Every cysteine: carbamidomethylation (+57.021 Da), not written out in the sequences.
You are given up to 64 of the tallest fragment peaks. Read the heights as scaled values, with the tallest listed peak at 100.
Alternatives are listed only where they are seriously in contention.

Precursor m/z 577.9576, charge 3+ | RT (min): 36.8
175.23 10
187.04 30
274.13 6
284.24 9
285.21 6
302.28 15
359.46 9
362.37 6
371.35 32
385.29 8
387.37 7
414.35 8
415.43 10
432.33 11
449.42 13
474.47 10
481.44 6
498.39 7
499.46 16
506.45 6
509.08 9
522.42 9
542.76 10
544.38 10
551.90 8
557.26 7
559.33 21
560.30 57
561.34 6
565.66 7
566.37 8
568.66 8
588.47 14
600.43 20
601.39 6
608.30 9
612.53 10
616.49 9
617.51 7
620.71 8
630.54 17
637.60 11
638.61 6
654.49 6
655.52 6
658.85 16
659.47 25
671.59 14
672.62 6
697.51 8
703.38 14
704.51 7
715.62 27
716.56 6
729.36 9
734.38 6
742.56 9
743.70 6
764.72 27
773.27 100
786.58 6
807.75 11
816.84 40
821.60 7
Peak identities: 175.23: y1; 187.04: b2; 371.35: y3; 385.29: b4-H2O; 415.43: y8²⁺; 474.47: b5; 481.44: y4-H2O; 499.46: y4; 522.42: b12-H2O²⁺; 551.90: y11²⁺; 600.43: y5; 612.53: b7-H2O; 630.54: b7; 654.49: y6-NH3; 671.59: y6; 742.56: y7; 773.27: y16²⁺
Leading candidate: SVSEAGVGESSAATQPVR 99%
PTMs: none
Precursor mass error: +4.3 ppm
Matched intensity: 37%
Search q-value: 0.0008
From protein: Myomesin-3 (Myom3, A2ABU4)
Position in protein: 677-694
Protein's organism: Mus musculus
Measured neutral mass: 1730.851 Da
Residues the ladder does not order: S1-V2, S3-A5, G6-V7, G8-S10, P16-V17

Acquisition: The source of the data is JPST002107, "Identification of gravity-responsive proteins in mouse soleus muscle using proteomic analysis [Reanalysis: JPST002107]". This sample is of Mus musculus origin. The proteins were cleaved with trypsin. The instrument was LTQ Orbitrap Elite, and the fragmentation method was CID. Fragment tolerance: 0.5 m/z.